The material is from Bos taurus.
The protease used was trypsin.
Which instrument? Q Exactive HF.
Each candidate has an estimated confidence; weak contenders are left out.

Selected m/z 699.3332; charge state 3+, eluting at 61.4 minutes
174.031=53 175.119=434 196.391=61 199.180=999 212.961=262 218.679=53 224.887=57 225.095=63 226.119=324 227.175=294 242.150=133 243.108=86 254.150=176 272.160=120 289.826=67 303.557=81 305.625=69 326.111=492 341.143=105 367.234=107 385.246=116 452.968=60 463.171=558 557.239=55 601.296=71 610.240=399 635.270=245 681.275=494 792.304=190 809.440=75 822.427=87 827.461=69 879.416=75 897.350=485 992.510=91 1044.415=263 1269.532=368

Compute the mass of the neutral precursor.
2094.978 Da, i.e. (m/z − 1.00728) × 3.

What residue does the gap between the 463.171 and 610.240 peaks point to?
Between the peaks lies a gap of 147.069, matching phenylalanine (F), for which the residue mass is 147.068.

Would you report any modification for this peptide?
Yes. On the peptide: trioxidation on C17.

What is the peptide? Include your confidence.
1. IIGTLQNSPQFSEAFHC(triox)R [0.90]

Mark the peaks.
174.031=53[?] 175.119=434[y1] 196.391=61[?] 199.180=999[a2] 212.961=262[?] 218.679=53[?] 224.887=57[?] 225.095=63[?] 226.119=324[int(PQ)] 227.175=294[b2] 242.150=133[int(LQ)] 243.108=86[int(QN)] 254.150=176[int(IGT-H2O)] 272.160=120[int(IGT)] 289.826=67[?] 303.557=81[?] 305.625=69[y4 2+] 326.111=492[y2] 341.143=105[y5 2+] 367.234=107[b4-H2O] 385.246=116[b4] 452.968=60[?] 463.171=558[y3] 557.239=55[?] 601.296=71[?] 610.240=399[y4] 635.270=245[y10 2+] 681.275=494[y5] 792.304=190[y6-H2O] 809.440=75[?] 822.427=87[?] 827.461=69[b8] 879.416=75[?] 897.350=485[y7] 992.510=91[?] 1044.415=263[y8] 1269.532=368[y10]

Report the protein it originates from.
Neprilysin (MME, E1BPL8), residues 719 to 736.

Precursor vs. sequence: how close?
The m/z should be 699.3337 in theory, so the error is -0.7 ppm.

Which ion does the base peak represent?
The peak at m/z 199.180 is the ion a2, which here means the first 2 residues (II), charge 1+, minus CO.

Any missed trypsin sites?
Missed cleavages: none.